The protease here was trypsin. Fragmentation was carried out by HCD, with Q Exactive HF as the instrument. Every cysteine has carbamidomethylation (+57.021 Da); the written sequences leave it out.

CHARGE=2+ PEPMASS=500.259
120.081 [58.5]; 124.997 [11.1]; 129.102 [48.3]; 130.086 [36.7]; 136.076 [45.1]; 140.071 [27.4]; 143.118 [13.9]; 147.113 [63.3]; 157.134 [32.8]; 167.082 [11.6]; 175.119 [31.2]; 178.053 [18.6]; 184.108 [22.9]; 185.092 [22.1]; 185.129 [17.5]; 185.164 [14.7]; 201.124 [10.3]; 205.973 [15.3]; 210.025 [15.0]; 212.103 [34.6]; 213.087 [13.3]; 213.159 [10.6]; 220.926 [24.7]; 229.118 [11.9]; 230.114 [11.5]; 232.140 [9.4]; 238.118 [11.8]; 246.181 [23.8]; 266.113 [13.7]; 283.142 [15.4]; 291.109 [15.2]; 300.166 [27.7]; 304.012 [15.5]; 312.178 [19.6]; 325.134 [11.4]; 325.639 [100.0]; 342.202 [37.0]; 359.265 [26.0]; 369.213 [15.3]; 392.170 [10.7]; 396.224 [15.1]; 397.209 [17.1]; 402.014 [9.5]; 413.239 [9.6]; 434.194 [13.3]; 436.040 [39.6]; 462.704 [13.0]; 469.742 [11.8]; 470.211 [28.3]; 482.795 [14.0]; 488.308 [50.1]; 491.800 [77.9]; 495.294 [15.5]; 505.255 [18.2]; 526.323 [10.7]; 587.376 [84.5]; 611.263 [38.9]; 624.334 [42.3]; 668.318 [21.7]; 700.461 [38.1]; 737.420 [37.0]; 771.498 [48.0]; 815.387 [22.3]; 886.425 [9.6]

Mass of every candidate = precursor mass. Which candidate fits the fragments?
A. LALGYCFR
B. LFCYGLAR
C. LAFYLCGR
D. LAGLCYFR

(C)

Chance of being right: 0.99
Ion assignments:
imm(F) 120.081
imm(Y) 136.076
a2 157.134
y1 175.119
y6 815.387
y5 668.318
y4 505.255
b2 185.129
y3 392.170
y7 886.425
y2 232.140